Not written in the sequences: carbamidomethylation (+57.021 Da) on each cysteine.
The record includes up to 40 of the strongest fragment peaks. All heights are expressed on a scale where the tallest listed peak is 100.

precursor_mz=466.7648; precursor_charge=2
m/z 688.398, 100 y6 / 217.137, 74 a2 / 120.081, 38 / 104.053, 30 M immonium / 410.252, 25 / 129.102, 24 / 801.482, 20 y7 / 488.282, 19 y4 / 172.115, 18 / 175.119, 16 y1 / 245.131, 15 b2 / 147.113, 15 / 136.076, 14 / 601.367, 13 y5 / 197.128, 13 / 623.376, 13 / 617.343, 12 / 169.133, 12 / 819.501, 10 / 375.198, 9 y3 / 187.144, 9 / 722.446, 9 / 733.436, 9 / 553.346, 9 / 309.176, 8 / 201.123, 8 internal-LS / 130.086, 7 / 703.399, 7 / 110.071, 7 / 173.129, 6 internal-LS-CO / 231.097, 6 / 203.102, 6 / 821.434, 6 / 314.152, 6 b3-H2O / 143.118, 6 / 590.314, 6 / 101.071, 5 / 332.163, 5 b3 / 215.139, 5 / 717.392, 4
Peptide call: MLSLLAER
Confidence: confident
Modifications: none | Molecular formula: C40H73N11O12S | Theoretical neutral mass: 931.5161 Da | Mass error: -1.1 ppm | Bond coverage: 6 of 7 | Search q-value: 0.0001 | Measured neutral mass: 931.515 Da

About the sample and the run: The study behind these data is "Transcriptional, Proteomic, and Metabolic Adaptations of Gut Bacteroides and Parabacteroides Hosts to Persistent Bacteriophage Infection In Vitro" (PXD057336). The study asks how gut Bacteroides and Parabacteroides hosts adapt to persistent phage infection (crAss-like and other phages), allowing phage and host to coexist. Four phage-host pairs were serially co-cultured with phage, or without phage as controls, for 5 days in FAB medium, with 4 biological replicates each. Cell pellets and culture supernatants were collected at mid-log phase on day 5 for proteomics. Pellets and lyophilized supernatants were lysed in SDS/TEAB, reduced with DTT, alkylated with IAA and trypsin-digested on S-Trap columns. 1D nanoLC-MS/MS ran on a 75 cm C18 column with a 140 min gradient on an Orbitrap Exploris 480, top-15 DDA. The proteins were cleaved with trypsin. Spectra were recorded on Orbitrap Exploris 480 using HCD fragmentation.